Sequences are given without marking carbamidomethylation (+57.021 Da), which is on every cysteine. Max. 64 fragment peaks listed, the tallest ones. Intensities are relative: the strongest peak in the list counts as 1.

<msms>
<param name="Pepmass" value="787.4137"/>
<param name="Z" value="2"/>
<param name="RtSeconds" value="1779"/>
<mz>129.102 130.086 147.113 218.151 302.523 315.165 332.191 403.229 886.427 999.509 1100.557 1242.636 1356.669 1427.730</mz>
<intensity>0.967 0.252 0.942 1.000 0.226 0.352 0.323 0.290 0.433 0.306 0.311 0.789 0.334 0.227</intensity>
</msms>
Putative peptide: AREALESELTAANAK (confident)
Molecular formula: C65H112N20O25 | Error: +1.3 ppm | Share of listed intensity explained: 97% | Order taken from the database: A1-E8
Peak annotations: y1-H2O (129.102), y1-NH3 (130.086), y1 (147.113), y2 (218.151), y3-NH3 (315.165), y3 (332.191), y4 (403.229), b8 (886.427), b9 (999.509), b10 (1100.557), b12 (1242.636), b13 (1356.669), b14 (1427.730)

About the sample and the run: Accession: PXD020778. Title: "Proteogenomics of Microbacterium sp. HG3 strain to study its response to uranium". Species sampled: Microbacterium sp. Sample conditions: strain: HG3. The proteins had been digested by trypsin. Mass spectrometer: Q Exactive HF.